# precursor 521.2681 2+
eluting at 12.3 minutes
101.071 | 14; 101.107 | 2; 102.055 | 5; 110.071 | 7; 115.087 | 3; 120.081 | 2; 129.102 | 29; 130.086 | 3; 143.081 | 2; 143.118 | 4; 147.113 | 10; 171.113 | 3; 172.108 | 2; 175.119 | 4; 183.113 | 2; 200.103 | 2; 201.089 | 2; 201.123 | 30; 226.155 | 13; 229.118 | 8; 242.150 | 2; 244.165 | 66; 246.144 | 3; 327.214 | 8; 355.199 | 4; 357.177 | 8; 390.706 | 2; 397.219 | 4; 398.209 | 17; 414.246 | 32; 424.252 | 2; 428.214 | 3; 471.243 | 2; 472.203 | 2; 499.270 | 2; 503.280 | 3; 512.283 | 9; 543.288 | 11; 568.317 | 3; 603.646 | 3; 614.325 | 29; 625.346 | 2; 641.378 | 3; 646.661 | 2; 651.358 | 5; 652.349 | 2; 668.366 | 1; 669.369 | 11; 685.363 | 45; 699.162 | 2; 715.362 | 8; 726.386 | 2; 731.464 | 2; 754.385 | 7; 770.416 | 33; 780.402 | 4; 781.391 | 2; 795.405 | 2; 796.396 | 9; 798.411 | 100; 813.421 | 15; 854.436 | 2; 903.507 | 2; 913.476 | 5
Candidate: DLQAAEPAAR
Probability correct: 99%
Chemical formula: C43H72N14O16 | Precursor error: -3.3 ppm | Intensity explained: 36% | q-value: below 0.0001 | From protein: Dihydroorotate dehydrogenase (quinone) (pyrD, B2UNA2) | Observed mass: 1040.522 Da | Order taken from the database: D1-L2, P7-A9
Assignments: y1 (175.119) | y4 (414.246) | y5 (543.288) | y6 (614.325) | y7 (685.363) | y8 (813.421) | b2 (229.118) | b3 (357.177) | b4 (428.214) | y4-NH3 (397.219) | y8-H2O (795.405) | y8-H2O(2+) (398.209) | a2 (201.123) | imm(Q) (101.071) | imm(E) (102.055)

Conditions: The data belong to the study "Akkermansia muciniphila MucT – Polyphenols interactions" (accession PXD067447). Source organism: Akkermansia muciniphila ATCC BAA-835. Recorded for this sample: strain: MucT (ATCC BAA-835); material: cells; medium: basal medium; treatment: vehicle control; time: 12 h. The proteins were cleaved with trypsin. Acquisition details: instrument Orbitrap Exploris 480, fragmentation HCD.